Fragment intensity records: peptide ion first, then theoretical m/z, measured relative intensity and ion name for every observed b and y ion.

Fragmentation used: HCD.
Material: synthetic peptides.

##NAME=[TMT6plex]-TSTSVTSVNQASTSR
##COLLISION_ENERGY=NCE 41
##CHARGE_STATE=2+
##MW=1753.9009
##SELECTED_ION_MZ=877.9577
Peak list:
175.119 100.0 y1
262.151 14.0 y2
331.218 30.0 b1
363.199 5.0 y3
418.250 21.0 b2
450.231 12.0 y4
519.298 21.0 b3
521.268 11.0 y5
606.330 40.0 b4
649.326 5.0 y6
705.398 25.0 b5
763.369 11.0 y7
806.446 22.0 b6
862.438 9.0 y8
893.478 18.0 b7
949.470 16.0 y9
992.546 8.0 b8
1050.517 16.0 y10
1106.589 10.0 b9
1149.586 12.0 y11
1236.618 12.0 y12
1337.666 7.0 y13
1424.698 15.0 y14

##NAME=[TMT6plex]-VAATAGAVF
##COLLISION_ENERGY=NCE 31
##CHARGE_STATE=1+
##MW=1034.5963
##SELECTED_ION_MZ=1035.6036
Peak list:
329.239 33.0 b1
400.276 41.0 b2
471.313 51.0 b3
572.361 61.0 b4
643.398 43.0 b5
700.419 65.0 b6
771.456 100.0 b7
870.525 54.0 b8

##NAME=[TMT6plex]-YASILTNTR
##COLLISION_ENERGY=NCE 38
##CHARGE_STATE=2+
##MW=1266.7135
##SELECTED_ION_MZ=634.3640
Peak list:
175.119 73.0 y1
276.167 12.0 y2
390.210 13.0 y3
393.234 65.0 b1
464.271 38.0 b2
491.257 17.0 y4
551.303 73.0 b3
604.341 25.0 y5
664.387 100.0 b4
717.425 11.0 y6
777.471 62.0 b5
804.457 31.0 y7
875.495 73.0 y8
878.518 29.0 b6
992.561 14.0 b7

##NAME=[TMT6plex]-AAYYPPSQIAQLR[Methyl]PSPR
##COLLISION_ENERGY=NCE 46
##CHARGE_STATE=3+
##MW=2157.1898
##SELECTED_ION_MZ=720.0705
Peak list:
175.119 14.0 y1
272.172 10.0 y2
301.207 43.0 b1
359.204 2.0 y3
372.244 86.0 b2
456.257 24.0 y4
526.322 1.0 y9^2
535.308 100.0 b3
682.394 4.0 y12^2
698.371 46.0 b4
730.920 4.0 y13^2
938.553 1.0 y8
1363.781 1.0 y12
1460.833 2.0 y13

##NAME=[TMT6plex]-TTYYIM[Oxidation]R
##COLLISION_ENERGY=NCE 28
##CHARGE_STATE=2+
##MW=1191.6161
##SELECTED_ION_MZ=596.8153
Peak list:
175.119 100.0 y1
322.154 4.0 y2
331.218 36.0 b1
432.266 15.0 b2
595.329 35.0 b3
598.302 8.0 y4
758.392 58.0 b4
761.365 5.0 y5
862.413 16.0 y6
871.476 56.0 b5
1018.512 17.0 b6

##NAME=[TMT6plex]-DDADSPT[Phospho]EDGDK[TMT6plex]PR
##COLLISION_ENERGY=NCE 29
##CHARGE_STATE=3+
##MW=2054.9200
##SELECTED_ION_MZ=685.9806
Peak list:
175.119 9.0 y1
272.172 17.0 y2
315.218 79.0 y3^2
401.243 100.0 y5^2
458.756 23.0 y6^2
460.224 17.0 b2
523.277 46.0 y7^2
646.288 80.0 b4
705.827 39.0 y10^2
733.320 18.0 b5
798.859 7.0 y12^2
892.885 11.0 b12^2
1427.505 7.0 b11

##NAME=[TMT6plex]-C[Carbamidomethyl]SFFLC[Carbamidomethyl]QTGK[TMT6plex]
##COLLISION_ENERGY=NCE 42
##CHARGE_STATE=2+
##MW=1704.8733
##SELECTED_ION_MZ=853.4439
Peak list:
376.276 47.0 y1
390.201 100.0 b1
433.297 64.0 y2
477.233 85.0 b2
534.345 44.0 y3
624.301 95.0 b3
662.403 17.0 y4
771.370 81.0 b4
822.434 25.0 y5
884.454 25.0 b5
935.518 14.0 y6
1044.484 9.0 b6
1082.587 6.0 y7
1172.543 6.0 b7

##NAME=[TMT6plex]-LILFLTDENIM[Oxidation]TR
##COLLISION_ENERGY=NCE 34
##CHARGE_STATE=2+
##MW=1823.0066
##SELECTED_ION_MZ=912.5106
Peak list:
175.119 18.0 y1
276.167 8.0 y2
343.254 100.0 b1
423.202 3.0 y3
456.338 97.0 b2
536.286 3.0 y4
569.422 73.0 b3
650.329 10.0 y5
716.491 48.0 b4
779.372 24.0 y6
829.575 31.0 b5
894.399 6.0 y7
930.623 10.0 b6
995.446 13.0 y8
1045.650 30.0 b7
1108.530 13.0 y9
1174.692 11.0 b8
1255.599 15.0 y10
1288.735 9.0 b9
1368.683 11.0 y11
1401.819 4.0 b10
1481.767 7.0 y12